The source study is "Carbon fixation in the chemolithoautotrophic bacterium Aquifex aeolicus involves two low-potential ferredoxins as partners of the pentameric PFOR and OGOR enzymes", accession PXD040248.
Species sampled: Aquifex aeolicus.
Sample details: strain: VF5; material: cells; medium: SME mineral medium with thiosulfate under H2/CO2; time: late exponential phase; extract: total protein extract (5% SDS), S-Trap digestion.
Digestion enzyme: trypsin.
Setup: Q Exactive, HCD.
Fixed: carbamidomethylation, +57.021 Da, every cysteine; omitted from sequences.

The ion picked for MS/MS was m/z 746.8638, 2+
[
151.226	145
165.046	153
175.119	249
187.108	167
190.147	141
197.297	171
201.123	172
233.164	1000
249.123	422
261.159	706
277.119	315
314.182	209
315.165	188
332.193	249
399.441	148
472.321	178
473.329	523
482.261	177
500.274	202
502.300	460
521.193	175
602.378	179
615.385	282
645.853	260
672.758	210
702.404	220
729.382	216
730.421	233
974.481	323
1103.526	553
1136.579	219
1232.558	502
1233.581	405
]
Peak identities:
332.193  y3
502.300  y5
974.481  y9
1103.526  y10
1232.558  y11
261.159  b2
187.108  y2-NH3
314.182  y3-H2O
315.165  y3-NH3
233.164  a2
249.123  int(FE-CO)
277.119  int(FE)
521.193  int(FEED)
Best candidate: LFEEDEEVGIQGK
ID confidence: 0.99
Could also be: none in contention
PTMs: none
Monoisotopic mass: 1491.7093 Da
Matched intensity: 54%
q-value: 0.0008
Species: Aquifex aeolicus
Stretches of unproven order: L1-F2, D5-V8, G9-I10, Q11-K13